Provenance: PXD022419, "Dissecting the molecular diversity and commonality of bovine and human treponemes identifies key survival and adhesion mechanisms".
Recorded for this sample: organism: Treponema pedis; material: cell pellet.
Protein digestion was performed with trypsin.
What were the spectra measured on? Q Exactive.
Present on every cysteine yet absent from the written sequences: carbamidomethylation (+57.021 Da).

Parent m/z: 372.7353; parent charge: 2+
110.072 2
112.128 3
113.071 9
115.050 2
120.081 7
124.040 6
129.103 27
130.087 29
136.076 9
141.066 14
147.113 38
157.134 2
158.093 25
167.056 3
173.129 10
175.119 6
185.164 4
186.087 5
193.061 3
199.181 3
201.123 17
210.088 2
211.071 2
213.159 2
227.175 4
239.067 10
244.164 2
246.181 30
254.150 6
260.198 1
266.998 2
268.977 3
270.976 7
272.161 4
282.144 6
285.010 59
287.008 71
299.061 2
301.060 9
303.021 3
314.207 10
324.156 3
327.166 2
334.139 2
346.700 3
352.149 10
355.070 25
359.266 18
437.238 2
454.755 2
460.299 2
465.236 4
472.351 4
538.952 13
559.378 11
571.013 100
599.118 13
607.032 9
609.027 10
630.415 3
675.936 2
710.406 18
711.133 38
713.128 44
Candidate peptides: {"NASLLVK": "99%"}
Modifications: none
Chemical formula: C33H61N9O10
Mass error: +2.6 ppm
Matched intensity: 26%
Protein: Large ribosomal subunit protein uL15 (rplO, S6A256)
Location: 106-112
Neutral mass: 743.456 Da
Order not fixed by the main ion series: none
Identified fragments: 129.103 (y1-H2O+), 130.087 (y1-NH3+), 147.113 (y1+), 158.093 (a2+), 186.087 (b2+), 246.181 (y2+), 254.150 (ASL-H2O internal), 272.161 (ASL internal), 314.207 (SLL internal), 359.266 (y3+), 472.351 (y4+), 559.378 (y5+), 630.415 (y6+)